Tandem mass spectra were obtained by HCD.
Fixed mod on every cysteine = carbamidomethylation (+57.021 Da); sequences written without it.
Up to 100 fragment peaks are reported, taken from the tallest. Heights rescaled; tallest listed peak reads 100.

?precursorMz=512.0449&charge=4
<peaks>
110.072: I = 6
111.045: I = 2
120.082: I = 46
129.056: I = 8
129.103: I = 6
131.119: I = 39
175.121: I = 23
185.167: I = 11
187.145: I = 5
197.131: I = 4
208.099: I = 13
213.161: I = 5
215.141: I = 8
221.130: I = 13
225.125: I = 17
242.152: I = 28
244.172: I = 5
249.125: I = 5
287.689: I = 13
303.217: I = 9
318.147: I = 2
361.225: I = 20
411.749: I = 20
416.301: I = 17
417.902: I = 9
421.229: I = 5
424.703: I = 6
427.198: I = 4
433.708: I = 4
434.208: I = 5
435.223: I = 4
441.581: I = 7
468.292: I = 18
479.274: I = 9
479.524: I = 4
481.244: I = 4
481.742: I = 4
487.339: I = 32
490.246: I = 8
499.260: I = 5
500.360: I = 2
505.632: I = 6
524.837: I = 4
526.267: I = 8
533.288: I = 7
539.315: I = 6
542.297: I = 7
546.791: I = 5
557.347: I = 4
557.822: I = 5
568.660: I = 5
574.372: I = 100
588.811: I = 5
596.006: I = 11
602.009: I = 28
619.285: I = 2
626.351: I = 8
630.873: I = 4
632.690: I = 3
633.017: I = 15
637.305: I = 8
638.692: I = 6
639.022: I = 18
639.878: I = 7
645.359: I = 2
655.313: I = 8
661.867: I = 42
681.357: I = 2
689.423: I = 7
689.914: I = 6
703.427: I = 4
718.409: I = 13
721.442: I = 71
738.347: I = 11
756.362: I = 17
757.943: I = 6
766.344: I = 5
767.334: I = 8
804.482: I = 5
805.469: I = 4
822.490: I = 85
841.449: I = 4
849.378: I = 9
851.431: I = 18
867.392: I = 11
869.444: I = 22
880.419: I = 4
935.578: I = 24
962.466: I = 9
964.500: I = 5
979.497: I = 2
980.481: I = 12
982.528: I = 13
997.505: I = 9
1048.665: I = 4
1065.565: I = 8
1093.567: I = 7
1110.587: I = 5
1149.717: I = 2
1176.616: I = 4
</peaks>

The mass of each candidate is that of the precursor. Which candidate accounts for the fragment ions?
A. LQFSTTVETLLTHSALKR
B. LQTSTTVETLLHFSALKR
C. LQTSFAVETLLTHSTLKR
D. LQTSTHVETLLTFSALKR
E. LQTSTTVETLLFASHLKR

Answer: D

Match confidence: almost certain, 99%
Ions assigned: 110.07 = immonium H; 120.08 = immonium F; 175.12 = y1; 187.15 = int(TL-CO); 197.13 = int(TL-H2O); 215.14 = int(TL); 221.13 = int(TF-CO); 225.13 = b2-NH3; 242.15 = b2; 244.17 = y4^2; 249.13 = int(TF); 287.69 = y5^2; 303.22 = y2; 361.23 = y6^2; 411.75 = y7^2; 416.30 = y3; 427.20 = int(TSTH); 468.29 = y8^2; 487.34 = y4; 490.25 = b9-H2O^2; 499.26 = b9^2; 505.63 = y13^3; 524.84 = y9^2; 539.32 = y14^3; 546.79 = b10-H2O^2; 557.35 = y5-NH3; 574.37 = y5; 602.01 = y16^3; 630.87 = y11-H2O^2; 639.88 = y11^2; 703.43 = y6-H2O; 721.44 = y6; 757.94 = y13^2; 804.48 = y7-H2O; 805.47 = y7-NH3; 822.49 = y7; 935.58 = y8; 979.50 = b9-H2O; 980.48 = b9-NH3; 997.51 = b9; 1048.67 = y9; 1093.57 = b10-NH3; 1110.59 = b10; 1149.72 = y10